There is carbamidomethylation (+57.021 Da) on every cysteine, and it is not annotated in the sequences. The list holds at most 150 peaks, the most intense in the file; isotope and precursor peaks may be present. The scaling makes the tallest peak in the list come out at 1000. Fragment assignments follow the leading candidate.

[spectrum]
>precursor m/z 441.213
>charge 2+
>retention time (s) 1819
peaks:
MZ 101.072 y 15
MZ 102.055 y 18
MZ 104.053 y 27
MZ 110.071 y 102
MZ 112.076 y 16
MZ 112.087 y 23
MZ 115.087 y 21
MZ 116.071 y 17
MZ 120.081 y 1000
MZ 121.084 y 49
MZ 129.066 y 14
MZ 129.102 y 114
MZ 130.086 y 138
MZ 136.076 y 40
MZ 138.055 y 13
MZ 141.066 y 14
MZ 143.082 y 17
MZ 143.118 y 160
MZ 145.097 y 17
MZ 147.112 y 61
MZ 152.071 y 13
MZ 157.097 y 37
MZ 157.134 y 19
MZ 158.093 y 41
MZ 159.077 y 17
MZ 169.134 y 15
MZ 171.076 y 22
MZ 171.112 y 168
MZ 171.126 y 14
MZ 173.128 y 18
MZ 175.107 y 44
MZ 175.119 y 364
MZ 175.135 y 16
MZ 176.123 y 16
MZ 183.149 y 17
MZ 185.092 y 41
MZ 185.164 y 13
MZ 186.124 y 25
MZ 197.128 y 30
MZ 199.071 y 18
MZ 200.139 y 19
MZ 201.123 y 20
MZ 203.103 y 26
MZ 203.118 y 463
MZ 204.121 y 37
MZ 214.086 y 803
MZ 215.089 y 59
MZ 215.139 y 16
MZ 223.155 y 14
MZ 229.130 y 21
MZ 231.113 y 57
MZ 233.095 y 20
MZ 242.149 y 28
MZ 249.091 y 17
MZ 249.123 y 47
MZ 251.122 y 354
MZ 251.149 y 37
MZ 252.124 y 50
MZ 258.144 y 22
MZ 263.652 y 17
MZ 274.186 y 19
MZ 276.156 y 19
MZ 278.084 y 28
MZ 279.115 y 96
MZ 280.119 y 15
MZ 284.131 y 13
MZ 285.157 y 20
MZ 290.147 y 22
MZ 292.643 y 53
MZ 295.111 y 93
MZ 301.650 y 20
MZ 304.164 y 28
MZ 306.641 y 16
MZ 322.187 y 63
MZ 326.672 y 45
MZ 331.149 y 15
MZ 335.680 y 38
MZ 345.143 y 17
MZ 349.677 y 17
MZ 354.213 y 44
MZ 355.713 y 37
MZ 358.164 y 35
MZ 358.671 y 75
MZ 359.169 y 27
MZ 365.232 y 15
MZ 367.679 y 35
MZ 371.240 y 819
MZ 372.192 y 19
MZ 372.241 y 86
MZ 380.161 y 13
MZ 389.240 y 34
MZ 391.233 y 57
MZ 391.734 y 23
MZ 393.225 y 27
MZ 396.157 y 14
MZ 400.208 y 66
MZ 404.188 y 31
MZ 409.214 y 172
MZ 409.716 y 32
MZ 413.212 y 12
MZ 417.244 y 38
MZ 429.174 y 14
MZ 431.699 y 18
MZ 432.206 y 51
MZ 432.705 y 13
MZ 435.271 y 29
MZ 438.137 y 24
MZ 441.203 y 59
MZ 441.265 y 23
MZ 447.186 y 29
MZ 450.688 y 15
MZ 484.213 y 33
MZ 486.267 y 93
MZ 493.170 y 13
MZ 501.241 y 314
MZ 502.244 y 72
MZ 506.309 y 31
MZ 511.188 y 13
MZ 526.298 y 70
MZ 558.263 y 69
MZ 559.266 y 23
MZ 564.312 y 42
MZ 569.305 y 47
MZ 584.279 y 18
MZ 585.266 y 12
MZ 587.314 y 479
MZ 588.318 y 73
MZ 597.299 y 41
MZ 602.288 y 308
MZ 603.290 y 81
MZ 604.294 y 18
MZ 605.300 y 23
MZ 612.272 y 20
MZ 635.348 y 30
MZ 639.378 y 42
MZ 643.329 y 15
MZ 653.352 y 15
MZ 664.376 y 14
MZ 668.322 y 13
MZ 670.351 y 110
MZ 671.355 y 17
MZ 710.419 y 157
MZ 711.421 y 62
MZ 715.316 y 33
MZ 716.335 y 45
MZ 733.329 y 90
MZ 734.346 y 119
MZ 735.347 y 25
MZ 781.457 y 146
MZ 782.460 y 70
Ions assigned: 175.119 (y1), 274.186 (y2), 371.240 (y3), 486.267 (y4), 587.314 (y5), 734.346 (y6), 367.679 (y6++), 295.111 (b2), 396.157 (b3), 511.188 (b4), 158.093 (y1-NH3), 354.213 (y3-NH3), 569.305 (y5-H2O), 285.157 (y5-H2O++), 670.351 (y6-CH4SO), 716.335 (y6-H2O), 335.680 (y6-CH4SO++), 358.671 (y6-H2O++), 231.113 (b2-CH4SO), 447.186 (b4-CH4SO), 493.170 (b4-H2O), 409.214 (precursor-CH4SO++), 432.206 (precursor-H2O++), 104.053 (M immonium), 112.087 (R-NH3 immonium), 120.081 (F immonium), 121.084 (F immonium M+1), 176.123 (y1 M+1), 372.241 (y3 M+1), 409.716 (precursor-CH4SO++ M+1), 432.705 (precursor-H2O++ M+1), 588.318 (y5 M+1), 671.355 (y6-CH4SO M+1), 735.347 (y6 M+1)
Call: FM(ox)TDPVR
Est. probability: 99%
Elemental formula: C38H60N10O12S
Calculated monoisotopic mass: 880.4113 Da
Explained intensity: 40%
Cleavages seen: 6 of 6
From protein: RNA helicase (Mp_4g09540, A0AAF6B849)
Residues: 231-237
Protein's organism: Marchantia polymorpha
Precursor neutral mass: 880.411 Da
Likely also present: VAALHLEK (2+, m/z 440.77): 147.112 (y1), 171.112 (b2), 242.149 (b3), 276.156 (y2), 389.240 (y3), 526.298 (y4), 639.378 (y5), 710.419 (y6), 781.457 (y7)

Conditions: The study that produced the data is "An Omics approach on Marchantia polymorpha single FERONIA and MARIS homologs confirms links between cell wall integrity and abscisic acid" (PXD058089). Source organism: Marchantia polymorpha. Experimental condition: run type: fraction series; material: thallus with rhizoids; pooled conditions: Tak-1, Tak-2, Mpfer-1, Mpmri-1; extract: strong cation exchange fractionation; fraction: SCX fraction 7. Cleaved with trypsin. Instrument and fragmentation method: Q Exactive Plus, HCD.